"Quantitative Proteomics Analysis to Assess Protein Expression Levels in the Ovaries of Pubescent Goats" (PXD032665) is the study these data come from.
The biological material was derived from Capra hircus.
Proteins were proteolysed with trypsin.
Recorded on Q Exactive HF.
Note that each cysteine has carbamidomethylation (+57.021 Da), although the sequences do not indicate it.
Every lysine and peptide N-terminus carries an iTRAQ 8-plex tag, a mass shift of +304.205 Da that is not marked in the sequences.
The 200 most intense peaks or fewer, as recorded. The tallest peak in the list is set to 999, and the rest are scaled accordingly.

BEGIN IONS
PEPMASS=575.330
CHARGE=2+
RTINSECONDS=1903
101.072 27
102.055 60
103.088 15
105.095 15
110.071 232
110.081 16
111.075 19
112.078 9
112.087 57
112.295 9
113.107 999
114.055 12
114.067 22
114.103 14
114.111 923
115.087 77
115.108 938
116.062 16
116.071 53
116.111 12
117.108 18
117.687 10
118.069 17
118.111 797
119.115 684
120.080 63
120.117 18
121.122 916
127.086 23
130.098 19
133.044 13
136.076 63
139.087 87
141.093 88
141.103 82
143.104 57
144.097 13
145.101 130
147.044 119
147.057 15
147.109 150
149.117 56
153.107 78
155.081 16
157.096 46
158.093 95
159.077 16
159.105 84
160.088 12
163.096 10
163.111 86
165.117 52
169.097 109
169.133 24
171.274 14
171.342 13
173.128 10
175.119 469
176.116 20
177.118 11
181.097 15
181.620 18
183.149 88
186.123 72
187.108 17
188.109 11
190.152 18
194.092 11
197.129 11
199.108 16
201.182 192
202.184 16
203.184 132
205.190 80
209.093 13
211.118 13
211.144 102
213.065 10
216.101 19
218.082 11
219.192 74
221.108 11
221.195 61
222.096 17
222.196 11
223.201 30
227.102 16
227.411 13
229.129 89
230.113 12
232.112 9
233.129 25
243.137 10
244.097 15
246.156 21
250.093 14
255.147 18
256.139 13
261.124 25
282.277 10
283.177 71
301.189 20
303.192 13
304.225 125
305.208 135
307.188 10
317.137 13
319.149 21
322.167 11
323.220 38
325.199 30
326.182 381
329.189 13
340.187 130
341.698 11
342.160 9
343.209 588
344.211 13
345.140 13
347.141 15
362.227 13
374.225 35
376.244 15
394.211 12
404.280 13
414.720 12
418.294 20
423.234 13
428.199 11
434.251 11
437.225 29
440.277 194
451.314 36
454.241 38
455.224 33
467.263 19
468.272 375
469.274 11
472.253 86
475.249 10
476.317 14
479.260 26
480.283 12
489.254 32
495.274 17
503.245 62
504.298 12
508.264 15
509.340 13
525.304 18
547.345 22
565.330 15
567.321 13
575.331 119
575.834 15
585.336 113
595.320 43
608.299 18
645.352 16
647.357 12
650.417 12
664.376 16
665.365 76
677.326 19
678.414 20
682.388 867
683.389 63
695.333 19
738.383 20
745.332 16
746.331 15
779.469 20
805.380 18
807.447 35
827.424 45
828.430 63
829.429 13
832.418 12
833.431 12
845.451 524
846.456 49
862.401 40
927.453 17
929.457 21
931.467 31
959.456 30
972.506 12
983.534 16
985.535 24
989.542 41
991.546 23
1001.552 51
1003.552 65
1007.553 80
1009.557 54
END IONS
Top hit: YPLEPAR [99%]
Modified residues: only the fixed ones
Calculated mass: 1148.6497 Da
Matched intensity: 65%
Backbone bonds with an ion: 6 of 6
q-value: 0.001
Residues the ladder does not order: none
Peak identities:
175.119: y1
246.156: y2
343.209: y3
472.253: y4
585.336: y5
682.388: y6
341.698: y6 2+
468.272: b1
565.330: b2
678.414: b3
158.093: y1-NH3
229.129: y2-NH3
325.199: y3-H2O
326.182: y3-NH3
454.241: y4-H2O
455.224: y4-NH3
567.321: y5-H2O
664.376: y6-H2O
665.365: y6-NH3
440.277: a1
650.417: a3
575.331: p 2+
141.103: int(PA-CO)
169.097: int(PA)
183.149: int(PL-CO)
199.108: int(EP-CO)
209.093: int(EP-H2O)
211.144: int(PL)
227.102: int(EP)
243.137: int(LE)
340.187: int(PLE)
102.055: immonium E
112.087: immonium R-NH3
136.076: immonium Y
113.107: reporter ion
114.103: reporter ion
114.111: reporter ion
115.108: reporter ion
116.111: reporter ion
117.108: reporter ion
118.111: reporter ion
119.115: reporter ion
120.117: reporter ion
121.122: reporter ion
344.211: y3 isotope
469.274: b1 isotope
575.834: p 2+ isotope
683.389: y6 isotope